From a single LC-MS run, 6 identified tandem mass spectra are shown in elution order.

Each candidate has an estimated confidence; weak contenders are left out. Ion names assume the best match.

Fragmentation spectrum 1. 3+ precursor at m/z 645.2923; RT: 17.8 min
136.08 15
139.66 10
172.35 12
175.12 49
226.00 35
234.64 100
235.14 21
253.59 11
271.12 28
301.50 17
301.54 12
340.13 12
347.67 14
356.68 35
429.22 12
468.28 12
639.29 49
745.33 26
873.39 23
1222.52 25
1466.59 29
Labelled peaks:
| m/z | ion |
|---|---|
| 175.12 | y1 +R |
| 468.28 | y3 +HR |
| 234.64 | y3²⁺ |
| 356.68 | y5²⁺ +ED |
| 745.33 | b6 |
| 873.39 | b7 +Q |
| 1222.52 | b10 +YAD |
| 1466.59 | b12 +ED |
| 347.67 | y5-H2O²⁺ |
| 271.12 | b2-NH3 |
| 639.29 | precursor-H2O³⁺ |
| 136.08 | imm(Y) |
Candidate peptides:
1) MRQEAEQYADEDHRR: 0.90
Chemical formula: C77H120N28O29S
Theoretical neutral mass: 1932.8497 Da
Neutral mass: 1932.855 Da
Order taken from the database: M1-E6, Y8-D10, E11-D12, H13-R14

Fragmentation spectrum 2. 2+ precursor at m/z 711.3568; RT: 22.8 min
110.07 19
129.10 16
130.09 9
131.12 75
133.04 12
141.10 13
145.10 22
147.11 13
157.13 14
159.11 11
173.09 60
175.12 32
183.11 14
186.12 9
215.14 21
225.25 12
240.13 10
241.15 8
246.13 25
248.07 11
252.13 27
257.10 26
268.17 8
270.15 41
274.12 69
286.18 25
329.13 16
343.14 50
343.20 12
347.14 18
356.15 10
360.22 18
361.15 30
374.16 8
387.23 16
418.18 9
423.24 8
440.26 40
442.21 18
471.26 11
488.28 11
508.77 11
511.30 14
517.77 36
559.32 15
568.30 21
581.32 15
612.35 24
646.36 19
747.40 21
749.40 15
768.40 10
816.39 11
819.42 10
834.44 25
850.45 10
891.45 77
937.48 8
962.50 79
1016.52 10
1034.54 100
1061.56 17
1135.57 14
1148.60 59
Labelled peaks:
| m/z | ion |
|---|---|
| 147.11 | y1 +K |
| 360.22 | y3 +NV |
| 488.28 | y4 +Q |
| 559.32 | y5 +A |
| 646.36 | y6 +S |
| 747.40 | y7 +T |
| 834.44 | y8 +S |
| 891.45 | y9 +G |
| 962.50 | y10 +A |
| 1061.56 | y11 +V |
| 1148.60 | y12 +S |
| 274.12 | b2 +LC(+57.02) |
| 361.15 | b3 +S |
| 129.10 | y1-H2O |
| 130.09 | y1-NH3 |
| 343.20 | y3-NH3 |
| 471.26 | y4-NH3 |
| 343.14 | b3-H2O |
| 442.21 | b4-H2O |
| 246.13 | a2 |
| 329.13 | int. C(+57.02)SV-H2O |
| 347.14 | int. C(+57.02)SV |
| 418.18 | int. C(+57.02)SVA |
| 133.04 | imm(C(cam)) |
Candidate peptides:
1) LC(+57.02)SVAGSTSAQNVK: 0.99
Chemical formula: C57H100N18O22S
Theoretical neutral mass: 1420.6980 Da
Neutral mass: 1420.699 Da
Order taken from the database: L1-C2, N12-V13

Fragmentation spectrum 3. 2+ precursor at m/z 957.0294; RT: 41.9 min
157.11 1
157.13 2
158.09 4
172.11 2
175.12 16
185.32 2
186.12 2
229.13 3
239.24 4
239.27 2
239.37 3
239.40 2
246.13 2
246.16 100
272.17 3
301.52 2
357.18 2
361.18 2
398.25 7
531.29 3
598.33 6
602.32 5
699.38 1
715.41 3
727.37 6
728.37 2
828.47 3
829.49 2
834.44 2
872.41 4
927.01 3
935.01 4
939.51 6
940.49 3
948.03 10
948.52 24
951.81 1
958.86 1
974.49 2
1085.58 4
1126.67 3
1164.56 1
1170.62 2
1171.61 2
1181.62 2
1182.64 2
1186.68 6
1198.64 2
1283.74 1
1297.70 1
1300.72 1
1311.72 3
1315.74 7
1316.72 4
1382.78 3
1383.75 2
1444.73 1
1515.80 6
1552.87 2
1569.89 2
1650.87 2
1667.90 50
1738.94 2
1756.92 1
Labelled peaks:
| m/z | ion |
|---|---|
| 175.12 | y1 +R |
| 246.16 | y2 +A |
| 361.18 | y3 +D |
| 531.29 | y5 +GI |
| 602.32 | y6 +A |
| 715.41 | y7 +I |
| 1186.68 | y11 |
| 1315.74 | y12 +E |
| 1515.80 | y14 +AE |
| 398.25 | b4 |
| 598.33 | b6 +AE |
| 727.37 | b7 +E |
| 1198.64 | b11 |
| 1311.72 | b12 +I |
| 1382.78 | b13 +A |
| 1552.87 | b15 +GI |
| 1667.90 | b16 +D |
| 834.44 | b16²⁺ |
| 1738.94 | b17 +A |
| 157.11 | y1-H2O |
| 158.09 | y1-NH3 |
| 229.13 | y2-NH3 |
| 1297.70 | y12-H2O |
| 1181.62 | b11-NH3 |
| 1650.87 | b16-NH3 |
| 157.13 | a2 |
| 699.38 | a7 |
| 1283.74 | a12 |
| 948.03 | precursor-H2O²⁺ |
| 948.52 | precursor-NH3²⁺ |
| 357.18 | int. AGID |
Candidate peptides:
1) ALGRAEETEKLIAGIDAR: 0.99
Chemical formula: C81H141N25O28
Theoretical neutral mass: 1912.0378 Da
Neutral mass: 1912.044 Da
Order taken from the database: A1-R4, A5-E6, T8-L11, G14-I15

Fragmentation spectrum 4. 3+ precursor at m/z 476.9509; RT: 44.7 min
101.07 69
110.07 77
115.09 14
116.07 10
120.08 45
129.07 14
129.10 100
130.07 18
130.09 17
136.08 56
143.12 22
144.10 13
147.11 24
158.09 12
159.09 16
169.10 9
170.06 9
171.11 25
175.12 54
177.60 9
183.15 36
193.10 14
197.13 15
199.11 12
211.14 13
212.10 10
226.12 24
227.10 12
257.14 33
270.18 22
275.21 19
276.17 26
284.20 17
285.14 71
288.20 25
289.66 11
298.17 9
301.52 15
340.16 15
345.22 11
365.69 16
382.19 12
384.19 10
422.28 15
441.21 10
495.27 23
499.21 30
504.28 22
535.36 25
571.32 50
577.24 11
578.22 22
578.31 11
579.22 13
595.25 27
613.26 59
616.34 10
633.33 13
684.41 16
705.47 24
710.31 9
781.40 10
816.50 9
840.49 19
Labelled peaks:
| m/z | ion |
|---|---|
| 147.11 | y1 +K |
| 275.21 | y2 +K |
| 422.28 | y3 +F |
| 535.36 | y4 +L |
| 705.47 | y6 +GI |
| 285.14 | b2 +HF |
| 495.27 | b4 +PL |
| 781.40 | b7 +TQG |
| 129.10 | y1-H2O |
| 130.09 | y1-NH3 |
| 816.50 | y7-NH3 |
| 578.31 | b5-H2O |
| 289.66 | b5-H2O²⁺ |
| 257.14 | a2 |
| 284.20 | int. GIL |
| 101.07 | imm(Q) |
| 110.07 | imm(H) |
| 120.08 | imm(F) |
Candidate peptides:
1) HFPLTQGILFKK: 0.99
Chemical formula: C70H109N17O15
Theoretical neutral mass: 1427.8289 Da
Neutral mass: 1427.831 Da
Order taken from the database: H1-F2, P3-L4, T5-Q6
Likely co-fragmented peptide: IGVLPEGLR, charge 2, m/z 477.29; its peaks: b2 171.11, y1 175.12, b3 270.18, y2 288.20, y3 345.22, y5 571.32, y6 684.41, y8 840.49

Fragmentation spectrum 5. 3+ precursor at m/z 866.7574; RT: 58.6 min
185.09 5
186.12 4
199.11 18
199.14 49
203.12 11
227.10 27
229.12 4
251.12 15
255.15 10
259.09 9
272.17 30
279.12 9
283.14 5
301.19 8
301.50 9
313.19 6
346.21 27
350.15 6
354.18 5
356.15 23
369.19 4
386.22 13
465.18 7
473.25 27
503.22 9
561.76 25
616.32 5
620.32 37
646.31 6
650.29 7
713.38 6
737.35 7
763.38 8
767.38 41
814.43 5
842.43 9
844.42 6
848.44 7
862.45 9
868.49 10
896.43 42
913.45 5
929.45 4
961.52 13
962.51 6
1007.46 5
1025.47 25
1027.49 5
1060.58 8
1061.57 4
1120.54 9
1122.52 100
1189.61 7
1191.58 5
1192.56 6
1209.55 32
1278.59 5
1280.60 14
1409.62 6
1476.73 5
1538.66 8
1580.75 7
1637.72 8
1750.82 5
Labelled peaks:
| m/z | ion |
|---|---|
| 272.17 | y2 +PR |
| 386.22 | y3 +N |
| 473.25 | y4 +S |
| 620.32 | y5 +F |
| 767.38 | y6 +F |
| 896.43 | y7 +E |
| 1025.47 | y8 +E |
| 1122.52 | y9 +P |
| 561.76 | y9²⁺ |
| 1209.55 | y10 +S |
| 1280.60 | y11 +A |
| 1409.62 | y12 +E |
| 1538.66 | y13 +E |
| 1637.72 | y14 +V |
| 1750.82 | y15 +I |
| 199.14 | b2 +VV |
| 346.21 | b3 +F |
| 848.44 | b8 |
| 961.52 | b9 +I |
| 1060.58 | b10 +V |
| 1476.73 | b14 |
| 255.15 | y2-NH3 |
| 369.19 | y3-NH3 |
| 1007.46 | y8-H2O |
| 185.09 | int. SP |
| 186.12 | int. GK |
| 199.11 | int. PE-CO |
| 227.10 | int. PE |
| 229.12 | int. VE |
| 251.12 | int. FM-CO |
| 259.09 | int. EE |
| 279.12 | int. FM |
| 350.15 | int. FMA |
| 356.15 | int. PEE |
| 465.18 | int. FMAD |
| 503.22 | int. PEEF |
Candidate peptides:
1) VVFMADGKIVEEASPEEFFSNPR: 0.99
Chemical formula: C117H176N28O37S
Theoretical neutral mass: 2597.2472 Da
Neutral mass: 2597.250 Da
Order taken from the database: M4-K8, P22-R23

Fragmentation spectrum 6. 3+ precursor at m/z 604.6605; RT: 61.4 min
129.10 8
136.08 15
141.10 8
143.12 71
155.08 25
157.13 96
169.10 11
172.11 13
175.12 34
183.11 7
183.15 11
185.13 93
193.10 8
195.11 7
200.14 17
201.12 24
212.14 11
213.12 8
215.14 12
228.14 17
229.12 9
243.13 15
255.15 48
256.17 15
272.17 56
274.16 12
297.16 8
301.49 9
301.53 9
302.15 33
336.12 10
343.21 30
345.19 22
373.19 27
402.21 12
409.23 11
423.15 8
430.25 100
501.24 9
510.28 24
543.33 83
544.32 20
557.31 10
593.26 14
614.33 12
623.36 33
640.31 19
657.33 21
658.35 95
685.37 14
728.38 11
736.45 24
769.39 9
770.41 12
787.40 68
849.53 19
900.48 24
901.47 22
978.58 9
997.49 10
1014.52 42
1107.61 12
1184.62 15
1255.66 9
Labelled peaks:
| m/z | ion |
|---|---|
| 175.12 | y1 +R |
| 272.17 | y2 +P |
| 343.21 | y3 +A |
| 172.11 | y3²⁺ |
| 430.25 | y4 +S |
| 543.33 | y5 +I |
| 658.35 | y6 +D |
| 787.40 | y7 +E |
| 900.48 | y8 +L |
| 1014.52 | y9 +N |
| 1184.62 | y11 +GI |
| 1255.66 | y12 +A |
| 185.13 | b2 +AI |
| 256.17 | b3 +A |
| 557.31 | b6 +PGF |
| 685.37 | b8 +AG |
| 255.15 | y2-NH3 |
| 769.39 | y7-H2O |
| 997.49 | y9-NH3 |
| 157.13 | a2 |
| 141.10 | int. AP-CO |
| 155.08 | int. PG |
| 169.10 | int. AP |
| 183.11 | int. IS-H2O |
| 200.14 | int. IN-CO |
| 201.12 | int. IS |
| 215.14 | int. LE-CO |
| 228.14 | int. IN |
| 229.12 | int. DI |
| 243.13 | int. LE |
| 302.15 | int. PGF |
| 373.19 | int. APGF |
Candidate peptides:
1) AIAPGFAGINLEDISAPR: 0.99
Chemical formula: C81H130N22O25
Theoretical neutral mass: 1810.9577 Da
Neutral mass: 1810.960 Da
Order taken from the database: A1-I2, P4-F6

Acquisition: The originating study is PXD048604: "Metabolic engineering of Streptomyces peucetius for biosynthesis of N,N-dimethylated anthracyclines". Material from Streptomyces peucetius subsp. caesius was analysed. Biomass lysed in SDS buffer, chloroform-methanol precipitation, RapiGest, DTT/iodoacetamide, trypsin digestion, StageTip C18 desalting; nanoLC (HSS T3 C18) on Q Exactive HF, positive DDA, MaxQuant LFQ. Digestion: trypsin. Precursors were fragmented using HCD; instrument: Q Exactive HF.